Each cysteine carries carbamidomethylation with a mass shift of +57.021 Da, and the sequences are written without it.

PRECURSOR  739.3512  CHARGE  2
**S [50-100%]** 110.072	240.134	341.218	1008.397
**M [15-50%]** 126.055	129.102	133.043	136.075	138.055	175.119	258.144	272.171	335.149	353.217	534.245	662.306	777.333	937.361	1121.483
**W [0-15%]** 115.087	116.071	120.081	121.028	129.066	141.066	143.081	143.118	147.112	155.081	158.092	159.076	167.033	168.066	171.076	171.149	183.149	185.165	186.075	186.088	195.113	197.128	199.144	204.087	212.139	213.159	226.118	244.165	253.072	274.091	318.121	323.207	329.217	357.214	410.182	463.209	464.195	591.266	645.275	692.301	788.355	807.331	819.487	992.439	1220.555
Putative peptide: GTVVLACDQAQCR - 0.99
Formula: C58H100N20O21S2
Theoretical neutral mass: 1476.6813 Da
Share of listed intensity explained: 52%
Bond coverage: 11 of 12
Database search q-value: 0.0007
Protein: Carboxypeptidase N subunit 2 (CPN2, P22792)
Taxon: Homo sapiens
Order not shown by the fragments: G1-T2
Fragment assignments: Imm-C(cam) at 133.043, b2-18 at 141.066, y1-17 at 158.092, b2 at 159.076, int. VV-28 at 171.149, y1 at 175.119, int. VL-28 at 185.165, int. VV at 199.144, int. VL at 213.159, b3-18 at 240.134, b3 at 258.144, y2-17 at 318.121, a4 at 329.217, y2 at 335.149, b4 at 357.214, y3 at 463.209, y4 at 534.245, y5-17 at 645.275, y5 at 662.306, y6 at 777.333, y7 at 937.361, y8 at 1008.397, y9 at 1121.483, y10 at 1220.555

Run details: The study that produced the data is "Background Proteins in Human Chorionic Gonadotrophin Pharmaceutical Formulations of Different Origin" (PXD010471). Material from Homo sapiens was analysed. The study surveys proteins other than human chorionic gonadotrophin in commercial hCG pharmaceutical formulations. Several batches of urine-derived products and one recombinant product were digested and analysed by shotgun proteomics to identify contaminating urinary proteins. The digestion used trypsin. Precursors were fragmented using HCD; instrument: Q Exactive.